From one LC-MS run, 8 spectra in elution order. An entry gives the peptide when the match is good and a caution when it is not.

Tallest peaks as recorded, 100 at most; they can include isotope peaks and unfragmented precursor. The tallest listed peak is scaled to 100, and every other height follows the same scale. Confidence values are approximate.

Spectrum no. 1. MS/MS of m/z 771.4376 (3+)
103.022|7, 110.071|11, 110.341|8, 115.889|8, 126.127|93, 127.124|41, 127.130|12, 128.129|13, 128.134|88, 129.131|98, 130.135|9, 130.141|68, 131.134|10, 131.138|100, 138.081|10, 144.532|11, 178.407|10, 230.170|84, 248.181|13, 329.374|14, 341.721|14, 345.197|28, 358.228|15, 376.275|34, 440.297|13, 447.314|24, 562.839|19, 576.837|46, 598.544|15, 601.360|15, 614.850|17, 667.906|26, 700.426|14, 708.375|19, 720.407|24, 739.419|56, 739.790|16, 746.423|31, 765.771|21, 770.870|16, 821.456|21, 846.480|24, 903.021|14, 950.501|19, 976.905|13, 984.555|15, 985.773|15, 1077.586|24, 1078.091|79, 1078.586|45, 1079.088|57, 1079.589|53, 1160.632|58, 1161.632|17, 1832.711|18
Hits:
1. (tmt)-DYISSK(tmt)PLETGSEAK(tmt) (secure)
Modifications: a TMT 6/10/11-plex tag on the N-terminus, a TMT 6/10/11-plex tag on K6 and a TMT 6/10/11-plex tag on K15; Molecular formula: C94[13C]12H173N20[15N]3O33; Protein: START domain-containing protein (STARD7, A0ABI7YE29); Observed mass: 2311.291 Da; Order taken from the database: S5-K6, P7-L8, G11-E13
Peak identities:
mz,ion
126.127,reporter
127.124,reporter
127.130,reporter
128.129,reporter
128.134,reporter
129.131,reporter
130.135,reporter
130.141,reporter
131.134,reporter
131.138,reporter
230.170,whole tag
345.197,b1
376.275,y1
447.314,y2
576.837,b6^2
708.375,b4
720.407,y5
746.423,b9^2
821.456,y6
846.480,y12^2
903.021,y13^2
950.501,y7
984.555,y14^2
1160.632,y9
1161.632,y9 isotope

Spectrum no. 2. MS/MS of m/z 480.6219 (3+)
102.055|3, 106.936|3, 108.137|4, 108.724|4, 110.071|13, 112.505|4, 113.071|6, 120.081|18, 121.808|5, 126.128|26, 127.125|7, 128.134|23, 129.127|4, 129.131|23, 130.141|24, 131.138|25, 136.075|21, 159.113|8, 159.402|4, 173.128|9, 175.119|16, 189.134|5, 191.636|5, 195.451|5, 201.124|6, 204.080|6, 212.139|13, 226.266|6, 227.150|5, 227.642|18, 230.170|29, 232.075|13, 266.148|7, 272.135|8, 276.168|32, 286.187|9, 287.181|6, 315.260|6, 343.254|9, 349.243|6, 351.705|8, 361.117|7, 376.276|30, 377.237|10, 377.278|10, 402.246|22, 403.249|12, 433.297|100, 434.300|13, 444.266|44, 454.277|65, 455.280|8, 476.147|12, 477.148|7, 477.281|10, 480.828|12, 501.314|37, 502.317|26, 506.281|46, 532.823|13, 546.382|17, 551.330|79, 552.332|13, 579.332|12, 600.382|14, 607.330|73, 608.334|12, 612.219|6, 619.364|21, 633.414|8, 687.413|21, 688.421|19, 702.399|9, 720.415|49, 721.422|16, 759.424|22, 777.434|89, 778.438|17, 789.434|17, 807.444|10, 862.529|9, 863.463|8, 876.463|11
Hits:
1. (tmt)-VDYLSSLGK(tmt) (secure)
Modifications: a TMT 6/10/11-plex tag on the N-terminus and a TMT 6/10/11-plex tag on K9; Molecular formula: C60[13C]8H112N12[15N]2O19; Protein: Flotillin (FLOT2, A0ABI8AMH0); Observed mass: 1438.844 Da; Order taken from the database: V1-D2
Peak identities:
mz,ion
126.128,reporter
127.125,reporter
128.134,reporter
129.127,reporter
129.131,reporter
130.141,reporter
131.138,reporter
136.075,imm(Y)
230.170,whole tag
376.276,y1
377.278,y1 isotope
433.297,y2
434.300,y2 isotope
444.266,b2
546.382,y3
579.332,a3
607.330,b3
608.334,b3 isotope
633.414,y4
702.399,b4-H2O
720.415,b4
721.422,b4 isotope
789.434,b5-H2O
807.444,b5
876.463,b6-H2O

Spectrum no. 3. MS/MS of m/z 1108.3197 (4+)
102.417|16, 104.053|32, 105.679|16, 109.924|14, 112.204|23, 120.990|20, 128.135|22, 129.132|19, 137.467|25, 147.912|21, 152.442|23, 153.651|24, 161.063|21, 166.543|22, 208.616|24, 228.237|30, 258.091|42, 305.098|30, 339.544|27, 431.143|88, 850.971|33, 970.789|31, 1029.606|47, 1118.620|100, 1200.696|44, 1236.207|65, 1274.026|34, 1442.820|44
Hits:
1. (ac)-MMC(cam)GAPSATQPATAETQAIADQVK(tmt)PQLEEQENK(tmt)K(tmt) (uncertain)
Observed mass: 4429.250 Da
Peak identities:
mz,ion
104.053,imm(M)
128.135,reporter
129.132,reporter
305.098,b2
850.971,y10^2
1029.606,y11^2
1118.620,y24^3
1200.696,y14^2
1236.207,y15^2
1442.820,y19^2

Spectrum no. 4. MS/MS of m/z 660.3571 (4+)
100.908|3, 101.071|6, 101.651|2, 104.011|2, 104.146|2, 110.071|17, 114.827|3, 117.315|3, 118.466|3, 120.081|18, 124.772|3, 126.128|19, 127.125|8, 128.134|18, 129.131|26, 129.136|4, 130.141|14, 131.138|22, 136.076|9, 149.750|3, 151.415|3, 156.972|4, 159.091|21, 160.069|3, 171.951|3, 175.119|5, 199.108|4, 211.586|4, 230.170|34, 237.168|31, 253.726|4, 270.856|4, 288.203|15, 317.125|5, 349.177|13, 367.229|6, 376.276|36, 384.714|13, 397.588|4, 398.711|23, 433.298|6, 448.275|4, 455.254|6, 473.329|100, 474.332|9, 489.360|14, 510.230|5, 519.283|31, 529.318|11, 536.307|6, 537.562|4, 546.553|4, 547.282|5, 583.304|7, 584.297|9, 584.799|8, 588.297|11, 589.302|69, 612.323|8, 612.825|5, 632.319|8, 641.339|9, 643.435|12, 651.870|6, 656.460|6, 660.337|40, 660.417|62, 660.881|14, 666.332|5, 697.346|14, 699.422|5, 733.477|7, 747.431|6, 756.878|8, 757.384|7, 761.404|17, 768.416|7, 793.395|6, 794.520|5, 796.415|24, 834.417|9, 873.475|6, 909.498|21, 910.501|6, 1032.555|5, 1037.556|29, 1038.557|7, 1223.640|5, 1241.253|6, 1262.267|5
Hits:
1. (tmt)-HTDNVIQWLNAMDDIGLPK(tmt) (secure)
Modifications: a TMT 6/10/11-plex tag on the N-terminus and a TMT 6/10/11-plex tag on K19; Molecular formula: C112[13C]8H190N28[15N]2O34S; Protein: IQ motif containing GTPase activating protein 1 (IQGAP1, A0ABI7Y4J9); Observed mass: 2637.399 Da; Order taken from the database: T2-D3, L9-A11, M12-I15, G16-L17
Peak identities:
mz,ion
101.071,imm(Q)
110.071,imm(H)
126.128,reporter
127.125,reporter
128.134,reporter
129.131,reporter
129.136,reporter
130.141,reporter
131.138,reporter
159.091,imm(W)
230.170,whole tag
237.168,y2^2
349.177,b4^2
367.229,b1
376.276,y1
398.711,b5^2
455.254,b6^2
473.329,y2
474.332,y2 isotope
519.283,b7^2
583.304,b3
612.323,b8^2
612.825,b8^2 isotope
643.435,y4
697.346,b4
761.404,b11^2
768.416,a5
796.415,b5
909.498,b6
910.501,b6 isotope
1037.556,b7
1038.557,b7 isotope
1223.640,b8

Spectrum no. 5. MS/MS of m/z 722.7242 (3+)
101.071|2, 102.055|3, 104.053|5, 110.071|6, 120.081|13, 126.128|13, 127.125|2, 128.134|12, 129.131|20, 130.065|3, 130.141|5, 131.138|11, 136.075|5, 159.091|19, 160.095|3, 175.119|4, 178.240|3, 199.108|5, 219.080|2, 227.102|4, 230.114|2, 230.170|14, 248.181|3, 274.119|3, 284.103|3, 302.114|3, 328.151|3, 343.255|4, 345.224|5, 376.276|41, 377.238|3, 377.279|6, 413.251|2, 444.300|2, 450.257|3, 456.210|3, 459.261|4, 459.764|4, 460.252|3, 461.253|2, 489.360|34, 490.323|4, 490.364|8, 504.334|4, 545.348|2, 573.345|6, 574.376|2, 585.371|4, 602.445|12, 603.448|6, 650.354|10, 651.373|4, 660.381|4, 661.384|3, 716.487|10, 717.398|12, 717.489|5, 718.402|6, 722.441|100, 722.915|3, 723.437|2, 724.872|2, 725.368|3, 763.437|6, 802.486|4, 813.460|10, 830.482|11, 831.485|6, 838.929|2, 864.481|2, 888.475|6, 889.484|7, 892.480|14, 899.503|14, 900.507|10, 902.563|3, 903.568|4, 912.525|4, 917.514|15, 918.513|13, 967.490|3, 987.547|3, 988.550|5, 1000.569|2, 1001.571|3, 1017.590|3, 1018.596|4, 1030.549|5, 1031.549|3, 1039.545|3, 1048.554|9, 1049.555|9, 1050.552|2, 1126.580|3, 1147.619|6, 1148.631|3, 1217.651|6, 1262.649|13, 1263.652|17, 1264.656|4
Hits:
1. (tmt)-FLC(cam)LEFSQVNNPLISR (secure)
Modifications: a TMT 6/10/11-plex tag on the N-terminus and carbamidomethylation on C3; Molecular formula: C95[13C]4H157N24[15N]O27S; Protein: 2-methoxy-6-polyprenyl-1,4-benzoquinol methylase, mitochondrial (COQ5, A0ABI8A2C8); Observed mass: 2165.151 Da; Order taken from the database: P12-S15
Peak identities:
mz,ion
101.071,imm(Q)
102.055,imm(E)
120.081,imm(F)
126.128,reporter
127.125,reporter
128.134,reporter
129.131,reporter
130.141,reporter
131.138,reporter
175.119,y1
230.170,whole tag
377.238,b1
490.323,b2
585.371,y5
650.354,b3
763.437,b4
813.460,y7
838.929,y14^2
864.481,a5
892.480,b5
912.525,y8
1039.545,b6
1126.580,b7

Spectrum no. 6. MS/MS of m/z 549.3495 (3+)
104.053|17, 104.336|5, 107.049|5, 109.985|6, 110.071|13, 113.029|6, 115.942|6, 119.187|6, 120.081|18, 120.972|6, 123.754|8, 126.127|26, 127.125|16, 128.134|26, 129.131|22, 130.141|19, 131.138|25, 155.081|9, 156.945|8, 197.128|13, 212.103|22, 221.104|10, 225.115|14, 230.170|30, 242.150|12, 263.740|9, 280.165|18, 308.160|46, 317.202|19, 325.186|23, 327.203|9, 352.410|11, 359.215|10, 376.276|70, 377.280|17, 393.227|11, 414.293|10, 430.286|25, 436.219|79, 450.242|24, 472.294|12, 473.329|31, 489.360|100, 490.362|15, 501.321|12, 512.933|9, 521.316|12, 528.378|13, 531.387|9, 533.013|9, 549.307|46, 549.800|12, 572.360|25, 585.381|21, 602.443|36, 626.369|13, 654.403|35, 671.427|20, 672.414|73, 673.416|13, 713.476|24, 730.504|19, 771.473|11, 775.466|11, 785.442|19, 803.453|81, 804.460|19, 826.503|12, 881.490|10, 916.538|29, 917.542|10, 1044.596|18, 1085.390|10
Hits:
1. (tmt)-ELISMIQILK(tmt) (secure)
Modifications: a TMT 6/10/11-plex tag on the N-terminus and a TMT 6/10/11-plex tag on K10; Molecular formula: C70[13C]8H138N14[15N]2O19S; Protein: protein-tyrosine-phosphatase (PTPRC, A0ABI7W5B3); Observed mass: 1645.027 Da; Order taken from the database: none
Peak identities:
mz,ion
104.053,imm(M)
126.127,reporter
127.125,reporter
128.134,reporter
129.131,reporter
130.141,reporter
131.138,reporter
230.170,whole tag
242.150,internal-IQ
359.215,b1
376.276,y1
377.280,y1 isotope
472.294,b2
489.360,y2
490.362,y2 isotope
585.381,b3
602.443,y3
654.403,b4-H2O
672.414,b4
673.416,b4 isotope
713.476,y4-NH3
730.504,y4
785.442,b5-H2O
803.453,b5
804.460,b5 isotope
916.538,b6
917.542,b6 isotope
1044.596,b7

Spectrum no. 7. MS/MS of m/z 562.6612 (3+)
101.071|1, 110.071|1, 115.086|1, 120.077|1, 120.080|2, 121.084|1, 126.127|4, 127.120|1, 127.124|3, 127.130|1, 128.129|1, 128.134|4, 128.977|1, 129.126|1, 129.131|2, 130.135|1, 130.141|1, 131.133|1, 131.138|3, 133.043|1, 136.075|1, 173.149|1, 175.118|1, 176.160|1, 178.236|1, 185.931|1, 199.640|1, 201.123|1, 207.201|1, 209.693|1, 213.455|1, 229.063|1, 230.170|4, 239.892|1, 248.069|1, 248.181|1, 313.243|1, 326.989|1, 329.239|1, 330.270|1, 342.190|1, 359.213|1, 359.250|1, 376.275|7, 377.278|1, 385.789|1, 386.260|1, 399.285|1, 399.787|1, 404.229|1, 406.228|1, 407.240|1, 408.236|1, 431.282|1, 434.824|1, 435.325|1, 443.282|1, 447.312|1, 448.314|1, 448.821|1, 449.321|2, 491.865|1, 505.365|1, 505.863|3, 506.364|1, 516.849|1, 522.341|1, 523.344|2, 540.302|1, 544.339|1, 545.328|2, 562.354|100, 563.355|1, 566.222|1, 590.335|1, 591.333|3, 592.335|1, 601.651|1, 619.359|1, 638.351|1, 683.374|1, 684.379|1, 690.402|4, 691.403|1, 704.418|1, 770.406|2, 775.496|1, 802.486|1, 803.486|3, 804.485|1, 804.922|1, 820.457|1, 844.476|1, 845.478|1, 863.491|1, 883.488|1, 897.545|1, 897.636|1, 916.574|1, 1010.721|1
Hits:
1. (tmt)-VFDVIISC(cam)FK(tmt) (secure)
Modifications: a TMT 6/10/11-plex tag on the N-terminus, carbamidomethylation on C8 and a TMT 6/10/11-plex tag on K10; Molecular formula: C74[13C]8H130N14[15N]2O19S; Protein: Histidine--tRNA ligase, cytoplasmic (HARS1, A0ABI8AAL7); Observed mass: 1684.962 Da; Order taken from the database: none
Peak identities:
mz,ion
120.080,imm(F)
121.084,imm(F) isotope
126.127,reporter
127.120,reporter
127.124,reporter
127.130,reporter
128.129,reporter
128.134,reporter
129.126,reporter
129.131,reporter
130.135,reporter
130.141,reporter
131.133,reporter
131.138,reporter
133.043,imm(C(cam))
201.123,internal-IS
230.170,whole tag
248.069,internal-SC(cam)
329.239,b1
342.190,y3^2
359.250,y1-NH3
376.275,y1
377.278,y1 isotope
404.229,y8^3
523.344,y2
591.333,b3
592.335,b3 isotope
683.374,y3
684.379,y3 isotope
690.402,b4
691.403,b4 isotope
770.406,y4
775.496,a5
803.486,b5
804.485,b5 isotope
883.488,y5
916.574,b6

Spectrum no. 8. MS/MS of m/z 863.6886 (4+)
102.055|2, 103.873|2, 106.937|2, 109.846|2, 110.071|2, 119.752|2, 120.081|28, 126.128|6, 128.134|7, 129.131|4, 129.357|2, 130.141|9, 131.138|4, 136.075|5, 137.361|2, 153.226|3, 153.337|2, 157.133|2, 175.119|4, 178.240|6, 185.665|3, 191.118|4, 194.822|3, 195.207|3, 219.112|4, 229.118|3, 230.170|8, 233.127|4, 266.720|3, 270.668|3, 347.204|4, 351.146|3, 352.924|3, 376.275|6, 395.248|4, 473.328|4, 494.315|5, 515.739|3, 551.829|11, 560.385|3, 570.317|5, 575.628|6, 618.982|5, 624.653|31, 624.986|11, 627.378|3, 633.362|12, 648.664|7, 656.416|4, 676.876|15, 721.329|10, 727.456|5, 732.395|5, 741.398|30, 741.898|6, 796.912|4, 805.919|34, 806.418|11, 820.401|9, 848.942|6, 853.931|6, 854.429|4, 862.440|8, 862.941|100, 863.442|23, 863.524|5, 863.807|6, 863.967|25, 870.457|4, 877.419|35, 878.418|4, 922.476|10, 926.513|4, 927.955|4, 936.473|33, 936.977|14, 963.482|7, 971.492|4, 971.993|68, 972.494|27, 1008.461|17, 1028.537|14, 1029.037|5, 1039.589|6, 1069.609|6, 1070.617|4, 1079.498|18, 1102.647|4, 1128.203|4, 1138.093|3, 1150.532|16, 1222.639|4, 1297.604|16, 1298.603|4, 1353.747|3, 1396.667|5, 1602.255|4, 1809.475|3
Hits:
1. (tmt)-SK(tmt)DVVDYSEENFAIVFAAMGVNMETAR (secure)
Modifications: a TMT 6/10/11-plex tag on the N-terminus and a TMT 6/10/11-plex tag on K2; Molecular formula: C146[13C]8H241N35[15N]2O48S2; Protein: V-type proton ATPase subunit B, brain isoform (PGM1, A0ABI7ZMF7); Observed mass: 3450.725 Da; Order taken from the database: S1-D3, N11-F12, N22-E24, T25-A26
Peak identities:
mz,ion
102.055,imm(E)
120.081,imm(F)
126.128,reporter
128.134,reporter
129.131,reporter
130.141,reporter
131.138,reporter
136.075,imm(Y)
175.119,y1
191.118,internal-FA-CO
219.112,internal-FA
230.170,whole tag
347.204,y3
395.248,b3^2
494.315,b5^2
551.829,b6^2
633.362,b7^2
676.876,b8^2
721.329,y6
732.395,b9-H2O^2
741.398,b9^2
741.898,b9^2 isotope
796.912,b10-H2O^2
805.919,b10^2
806.418,b10^2 isotope
820.401,y7
853.931,b11-H2O^2
854.429,b11-H2O^2 isotope
877.419,y8
878.418,y8 isotope
927.955,b12-NH3^2
936.473,b12^2
936.977,b12^2 isotope
963.482,b13-NH3^2
971.993,b13^2
972.494,b13^2 isotope
1008.461,y9
1028.537,b14^2
1029.037,b14^2 isotope
1079.498,y10
1102.647,b6
1150.532,y11
1222.639,b18^2
1297.604,y12
1298.603,y12 isotope
1396.667,y13

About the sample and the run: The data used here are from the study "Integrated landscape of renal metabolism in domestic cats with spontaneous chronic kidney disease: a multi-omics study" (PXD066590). Origin (species): Felis catus. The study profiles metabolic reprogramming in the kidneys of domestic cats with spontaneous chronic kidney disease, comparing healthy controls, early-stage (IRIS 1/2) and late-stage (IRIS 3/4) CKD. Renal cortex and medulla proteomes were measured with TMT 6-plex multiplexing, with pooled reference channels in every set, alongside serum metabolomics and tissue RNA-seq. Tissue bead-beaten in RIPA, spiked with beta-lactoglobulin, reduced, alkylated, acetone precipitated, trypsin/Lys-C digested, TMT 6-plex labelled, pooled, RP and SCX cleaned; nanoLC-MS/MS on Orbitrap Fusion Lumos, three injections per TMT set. The sample: material: kidney medulla. The protease used was trypsin. Instrument: Orbitrap Fusion Lumos.